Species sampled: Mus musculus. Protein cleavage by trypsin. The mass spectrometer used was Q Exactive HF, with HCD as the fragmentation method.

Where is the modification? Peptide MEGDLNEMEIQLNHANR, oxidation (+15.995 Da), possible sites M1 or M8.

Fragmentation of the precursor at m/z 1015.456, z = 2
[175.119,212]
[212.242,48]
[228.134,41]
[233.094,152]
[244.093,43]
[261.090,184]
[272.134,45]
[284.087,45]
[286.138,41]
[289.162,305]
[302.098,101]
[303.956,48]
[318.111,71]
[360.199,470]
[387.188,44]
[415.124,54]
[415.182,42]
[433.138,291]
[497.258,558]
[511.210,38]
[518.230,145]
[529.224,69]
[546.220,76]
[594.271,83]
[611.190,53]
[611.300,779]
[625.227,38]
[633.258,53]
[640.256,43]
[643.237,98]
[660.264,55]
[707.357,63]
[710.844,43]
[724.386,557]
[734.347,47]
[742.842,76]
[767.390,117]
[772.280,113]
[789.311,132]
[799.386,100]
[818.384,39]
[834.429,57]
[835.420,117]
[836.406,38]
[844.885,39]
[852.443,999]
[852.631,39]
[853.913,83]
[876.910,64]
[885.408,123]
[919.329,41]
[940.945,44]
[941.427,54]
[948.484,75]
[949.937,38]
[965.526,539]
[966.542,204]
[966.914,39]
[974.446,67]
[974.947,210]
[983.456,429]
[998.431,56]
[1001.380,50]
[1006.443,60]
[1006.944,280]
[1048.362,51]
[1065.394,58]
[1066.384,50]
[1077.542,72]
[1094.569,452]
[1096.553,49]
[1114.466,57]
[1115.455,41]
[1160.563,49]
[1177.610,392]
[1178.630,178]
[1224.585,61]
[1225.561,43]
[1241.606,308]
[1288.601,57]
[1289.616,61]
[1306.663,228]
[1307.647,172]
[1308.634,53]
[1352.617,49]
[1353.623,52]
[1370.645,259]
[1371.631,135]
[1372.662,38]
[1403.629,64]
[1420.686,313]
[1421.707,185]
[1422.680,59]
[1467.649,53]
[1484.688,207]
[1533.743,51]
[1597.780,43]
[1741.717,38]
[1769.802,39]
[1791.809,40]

The modification is assigned to M8: MEGDLNEM[Oxidation]EIQLNHANR. ion(s): b4 at 433.138, y10 at 1241.606 and y11 at 1370.645 | fits: M8 | does not fit: M1.

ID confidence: 0.99
Assignments:
  175.119 y1
  289.162 y2
  360.199 y3
  497.258 y4
  611.300 y5
  724.386 y6
  852.443 y7
  965.526 y8
  1094.569 y9
  1241.606 y10
  1370.645 y11
  1484.688 y12
  742.842 y12 2+
  1597.780 y13
  799.386 y13 2+
  885.408 y15 2+
  949.937 y16 2+
  261.090 b2
  318.111 b3
  433.138 b4
  546.220 b5
  660.264 b6
  789.311 b7
  1065.394 b9
  272.134 y2-NH3
  594.271 y5-NH3
  707.357 y6-NH3
  835.420 y7-NH3
  1077.542 y9-NH3
  1177.610 y10-CH4SO
  1224.585 y10-NH3
  1353.623 y11-NH3
  1420.686 y12-CH4SO
  767.390 y13-CH4SO 2+
  876.910 y15-NH3 2+
  941.427 y16-NH3 2+
  415.124 b4-H2O
  643.237 b6-NH3
  772.280 b7-NH3
  1048.362 b9-NH3
  1114.466 b10-CH4SO
  233.094 a2
  518.230 a5
  983.456 precursor-CH4SO 2+
  1006.443 precursor-H2O 2+
  1006.944 precursor-NH3 2+
  228.134 internal-LN
  244.093 internal-NE
  284.087 internal-EGD-H2O
  286.138 internal-GDL
  302.098 internal-EGD
  415.182 internal-EGDL